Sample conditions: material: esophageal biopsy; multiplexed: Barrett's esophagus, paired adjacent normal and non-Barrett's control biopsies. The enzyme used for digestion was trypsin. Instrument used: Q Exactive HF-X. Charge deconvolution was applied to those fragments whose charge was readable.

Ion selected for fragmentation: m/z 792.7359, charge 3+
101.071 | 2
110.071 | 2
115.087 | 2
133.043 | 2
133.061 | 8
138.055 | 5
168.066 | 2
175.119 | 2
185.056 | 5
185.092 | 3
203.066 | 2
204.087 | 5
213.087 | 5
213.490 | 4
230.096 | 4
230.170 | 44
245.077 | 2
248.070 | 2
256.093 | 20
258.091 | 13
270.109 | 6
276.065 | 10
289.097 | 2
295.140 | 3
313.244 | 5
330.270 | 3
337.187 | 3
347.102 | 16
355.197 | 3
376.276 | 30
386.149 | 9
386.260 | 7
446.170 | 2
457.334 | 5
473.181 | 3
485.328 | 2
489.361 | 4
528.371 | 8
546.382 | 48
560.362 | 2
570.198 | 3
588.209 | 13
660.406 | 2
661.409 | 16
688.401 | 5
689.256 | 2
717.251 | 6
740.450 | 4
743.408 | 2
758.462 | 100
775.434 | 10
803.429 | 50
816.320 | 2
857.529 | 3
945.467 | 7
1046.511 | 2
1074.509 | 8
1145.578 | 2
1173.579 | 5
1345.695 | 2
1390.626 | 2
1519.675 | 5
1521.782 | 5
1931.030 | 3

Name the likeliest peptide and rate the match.
DC(cam)AVK(tmt)PC(cam)QSDEVPDGIK(tmt)
Probability: 99%

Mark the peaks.
- 376.276: y_1
- 489.361: y_2
- 546.382: y_3
- 661.409: y_4
- 758.462: y_5
- 857.529: y_6
- 1931.030: y_13
- 276.065: b_2
- 347.102: b_3
- 446.170: b_4
- 803.429: b_5
- 1390.626: b_10
- 1519.675: b_11
- 528.371: y_3-H2O
- 740.450: y_5-H2O
- 248.070: a_2
- 775.434: a_5
- 185.056: internal SD-H2O
- 185.092: internal PD-CO
- 203.066: internal SD
- 213.087: internal PD
- 230.096: internal PC(cam)-CO
- 245.077: internal DE
- 258.091: internal PC(cam)
- 270.109: internal PDG
- 289.097: internal C(cam)Q
- 386.149: internal PC(cam)Q
- 457.334: internal VK(tmt)
- 473.181: internal PC(cam)QS
- 588.209: internal PC(cam)QSD
- 688.401: internal C(cam)AVK(tmt)
- 717.251: internal PC(cam)QSDE
- 743.408: internal K(tmt)PC(cam)Q
- 101.071: imm Q
- 133.043: imm C(cam)
- 230.170: cleaved tag